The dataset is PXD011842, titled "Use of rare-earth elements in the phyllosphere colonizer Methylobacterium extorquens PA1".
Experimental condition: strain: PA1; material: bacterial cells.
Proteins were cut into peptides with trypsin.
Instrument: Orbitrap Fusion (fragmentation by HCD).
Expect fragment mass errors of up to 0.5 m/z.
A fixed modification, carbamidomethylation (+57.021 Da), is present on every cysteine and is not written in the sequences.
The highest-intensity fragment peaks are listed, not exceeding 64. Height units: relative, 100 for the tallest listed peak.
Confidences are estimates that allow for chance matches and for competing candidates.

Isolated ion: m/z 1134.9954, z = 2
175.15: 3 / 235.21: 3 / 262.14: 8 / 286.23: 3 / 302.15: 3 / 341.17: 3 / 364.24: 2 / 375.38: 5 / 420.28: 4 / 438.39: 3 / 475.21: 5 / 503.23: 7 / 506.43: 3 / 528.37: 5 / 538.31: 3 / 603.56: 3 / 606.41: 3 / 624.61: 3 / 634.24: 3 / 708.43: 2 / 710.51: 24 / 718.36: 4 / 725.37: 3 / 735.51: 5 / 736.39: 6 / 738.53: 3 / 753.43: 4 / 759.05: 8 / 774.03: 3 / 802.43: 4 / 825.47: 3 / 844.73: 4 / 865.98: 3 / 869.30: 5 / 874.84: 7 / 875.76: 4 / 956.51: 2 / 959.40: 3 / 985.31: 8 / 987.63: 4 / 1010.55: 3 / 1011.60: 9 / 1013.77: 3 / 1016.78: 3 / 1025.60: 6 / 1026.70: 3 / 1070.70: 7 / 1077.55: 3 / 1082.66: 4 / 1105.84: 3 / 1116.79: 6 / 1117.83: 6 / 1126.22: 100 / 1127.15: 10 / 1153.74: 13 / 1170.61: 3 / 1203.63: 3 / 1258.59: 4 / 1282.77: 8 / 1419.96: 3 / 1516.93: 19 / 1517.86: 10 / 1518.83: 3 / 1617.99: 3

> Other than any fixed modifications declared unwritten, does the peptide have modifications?
Nope.

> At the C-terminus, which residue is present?
R, arginine.

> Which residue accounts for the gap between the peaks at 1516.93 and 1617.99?
That is a gap of 101.06, so it matches threonine (T) (residue mass 101.05).

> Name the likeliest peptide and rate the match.
* ENGGYMTPHEAAGEDATYISR (secure)

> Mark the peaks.
y1 175.15; y2 262.14; b4-17 341.17; y3 375.38; b5-18 503.23; y4 538.31; y6 710.51; a7 725.37; b7-18 735.51; b7-17 736.39; b7 753.43; y14^2 759.05; y7 825.47; b9 987.63; y9 1011.60; y19^2 1013.77; y20^2 1070.70; y10 1082.66; parent-18^2 1126.22; y11 1153.74; b11-17 1170.61; b12 1258.59; y12 1282.77; y14 1516.93; y14 isotope 1517.86; y15 1617.99

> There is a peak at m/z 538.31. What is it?
The annotation at m/z 538.31 is y4, which stands for the last 4 residues (YISR), charge 1+.

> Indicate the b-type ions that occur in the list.
b7, b9 and b12.